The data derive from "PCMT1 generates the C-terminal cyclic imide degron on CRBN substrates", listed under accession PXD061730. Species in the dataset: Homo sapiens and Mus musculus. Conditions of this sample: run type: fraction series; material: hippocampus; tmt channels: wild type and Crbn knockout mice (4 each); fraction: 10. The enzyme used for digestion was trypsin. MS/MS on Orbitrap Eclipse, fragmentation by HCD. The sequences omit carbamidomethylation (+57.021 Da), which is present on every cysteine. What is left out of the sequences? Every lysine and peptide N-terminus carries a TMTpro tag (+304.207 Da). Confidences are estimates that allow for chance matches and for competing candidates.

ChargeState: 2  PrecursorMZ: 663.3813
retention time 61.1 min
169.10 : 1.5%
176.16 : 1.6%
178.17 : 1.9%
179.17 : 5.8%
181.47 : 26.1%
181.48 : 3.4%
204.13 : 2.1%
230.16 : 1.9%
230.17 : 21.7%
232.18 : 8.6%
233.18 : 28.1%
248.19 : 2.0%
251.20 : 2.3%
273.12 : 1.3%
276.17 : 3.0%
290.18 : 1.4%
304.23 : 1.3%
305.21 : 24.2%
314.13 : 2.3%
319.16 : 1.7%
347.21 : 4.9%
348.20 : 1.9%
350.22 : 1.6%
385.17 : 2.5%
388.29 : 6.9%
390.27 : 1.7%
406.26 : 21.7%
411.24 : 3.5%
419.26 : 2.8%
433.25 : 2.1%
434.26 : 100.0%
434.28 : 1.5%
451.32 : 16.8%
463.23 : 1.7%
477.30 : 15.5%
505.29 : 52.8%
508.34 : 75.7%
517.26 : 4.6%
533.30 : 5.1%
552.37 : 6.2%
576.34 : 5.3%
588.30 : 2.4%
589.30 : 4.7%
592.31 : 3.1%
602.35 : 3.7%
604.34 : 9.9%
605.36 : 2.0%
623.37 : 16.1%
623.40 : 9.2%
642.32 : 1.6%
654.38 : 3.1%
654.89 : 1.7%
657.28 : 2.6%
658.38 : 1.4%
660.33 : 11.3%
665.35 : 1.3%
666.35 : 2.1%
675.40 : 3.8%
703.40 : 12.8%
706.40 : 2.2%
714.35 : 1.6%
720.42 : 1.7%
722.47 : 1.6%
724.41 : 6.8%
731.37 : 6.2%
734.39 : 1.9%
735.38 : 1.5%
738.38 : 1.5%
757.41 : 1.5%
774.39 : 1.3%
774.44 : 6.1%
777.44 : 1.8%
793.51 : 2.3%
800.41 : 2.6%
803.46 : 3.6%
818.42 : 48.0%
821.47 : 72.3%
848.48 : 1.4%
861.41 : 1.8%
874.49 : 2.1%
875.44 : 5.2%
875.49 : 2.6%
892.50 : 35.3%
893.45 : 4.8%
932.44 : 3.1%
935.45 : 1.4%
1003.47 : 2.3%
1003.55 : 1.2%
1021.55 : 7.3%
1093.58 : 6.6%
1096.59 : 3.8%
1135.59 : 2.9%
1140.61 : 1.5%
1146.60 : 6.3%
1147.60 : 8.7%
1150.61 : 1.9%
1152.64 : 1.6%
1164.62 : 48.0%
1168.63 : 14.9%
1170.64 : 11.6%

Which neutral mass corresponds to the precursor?
The neutral mass is 1324.748 Da, from (m/z − 1.00728) × 2.

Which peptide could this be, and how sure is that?
EAPTDGK - very high, 99%

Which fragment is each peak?
b1+ at 434.26, y2+ at 508.34, y5+ at 821.47, b2+ at 505.29, b5+ at 818.42, y6+ at 892.50, tag ion at 305.21, a1+ at 406.26, y1+ at 451.32, y3+ at 623.37, a2+ at 477.30, y4+ at 724.41, b6+ at 875.44, b3+ at 602.35, y5-H2O+ at 803.46, y5++ at 411.24, precursor-H2O++ at 654.38, b5-H2O+ at 800.41, int APTD at 385.17, int PTD at 314.13, y4-H2O+ at 706.40, y6-H2O+ at 874.49, y3-H2O+ at 605.36, int AP at 169.10
Another precursor seems to contribute: NNAVATK (2+), giving b2+ at 533.30, y2+ at 552.37, b3+ at 604.34, y3+ at 623.40, b4+ at 703.40, y4+ at 722.47, b5+ at 774.44, y5+ at 793.51, b6+ at 875.49